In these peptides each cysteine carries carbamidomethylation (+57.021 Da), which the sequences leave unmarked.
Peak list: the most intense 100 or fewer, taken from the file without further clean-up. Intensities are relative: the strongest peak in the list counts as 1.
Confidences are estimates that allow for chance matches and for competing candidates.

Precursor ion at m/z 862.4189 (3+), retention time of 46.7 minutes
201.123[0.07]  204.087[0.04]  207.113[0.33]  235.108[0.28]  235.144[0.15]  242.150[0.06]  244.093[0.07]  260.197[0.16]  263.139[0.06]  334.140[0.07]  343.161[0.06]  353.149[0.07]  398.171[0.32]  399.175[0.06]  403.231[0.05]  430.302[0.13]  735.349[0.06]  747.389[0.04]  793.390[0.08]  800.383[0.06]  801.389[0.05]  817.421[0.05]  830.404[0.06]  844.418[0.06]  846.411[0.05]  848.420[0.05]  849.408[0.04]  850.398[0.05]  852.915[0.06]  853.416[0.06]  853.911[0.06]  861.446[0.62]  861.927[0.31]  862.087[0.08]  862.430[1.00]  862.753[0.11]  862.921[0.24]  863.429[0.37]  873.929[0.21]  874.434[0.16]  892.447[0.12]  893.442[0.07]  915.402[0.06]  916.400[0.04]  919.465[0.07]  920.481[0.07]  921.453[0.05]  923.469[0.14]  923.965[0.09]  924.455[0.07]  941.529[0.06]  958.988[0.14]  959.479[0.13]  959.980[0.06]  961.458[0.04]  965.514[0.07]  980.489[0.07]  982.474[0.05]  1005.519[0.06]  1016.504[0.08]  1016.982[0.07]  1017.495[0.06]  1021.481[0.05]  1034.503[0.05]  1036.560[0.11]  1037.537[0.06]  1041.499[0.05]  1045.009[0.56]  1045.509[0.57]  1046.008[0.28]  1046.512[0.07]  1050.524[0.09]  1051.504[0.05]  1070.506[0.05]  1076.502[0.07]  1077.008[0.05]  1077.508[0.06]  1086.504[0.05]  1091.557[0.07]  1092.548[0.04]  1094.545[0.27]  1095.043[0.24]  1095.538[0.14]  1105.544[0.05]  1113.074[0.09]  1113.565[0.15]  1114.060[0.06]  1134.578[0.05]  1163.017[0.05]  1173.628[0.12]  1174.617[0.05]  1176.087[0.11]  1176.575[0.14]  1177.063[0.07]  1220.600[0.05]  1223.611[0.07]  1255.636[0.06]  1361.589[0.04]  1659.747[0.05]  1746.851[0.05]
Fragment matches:
| m/z | ion |
|---|---|
| 260.197 | y2 +LK |
| 430.302 | y4 +GI |
| 965.514 | y8 |
| 1036.560 | y9 +A |
| 1173.628 | y10 +H |
| 830.404 | y14++ |
| 1746.851 | y15 +S |
| 873.929 | y15++ |
| 923.469 | y16++ +V |
| 958.988 | y17++ +A |
| 1016.504 | y18++ +D |
| 1045.009 | y19++ +G |
| 1094.545 | y20++ +V |
| 1176.087 | y21++ +Y |
| 235.108 | b2 +SF |
| 398.171 | b3 +Y |
| 207.113 | a2 |
| 235.144 | int(YV-CO) |
| 244.093 | int(GDA) |
| 263.139 | int(YV) |
| 343.161 | int(VGDA) |
| 399.175 | b3 isotope |
| 874.434 | y15++ isotope |
| 923.965 | y16++ isotope |
| 1045.509 | y19++ isotope |
| 1046.008 | y19++ 2nd isotope |
| 1046.512 | y19++ 3rd isotope |
| 1095.043 | y20++ isotope |
| 1095.538 | y20++ 2nd isotope |
Best candidate: SFYVGDAVSEEDIHAKYEDGILK
Probability correct: 99%
Not ruled out: none in contention
Modifications: none
Elemental formula: C116H173N27O40
Error: +0.6 ppm
Share of listed intensity explained: 43%
Bonds covered: 13 of 22
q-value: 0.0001
Neutral mass: 2584.235 Da

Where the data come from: The sample was digested using trypsin.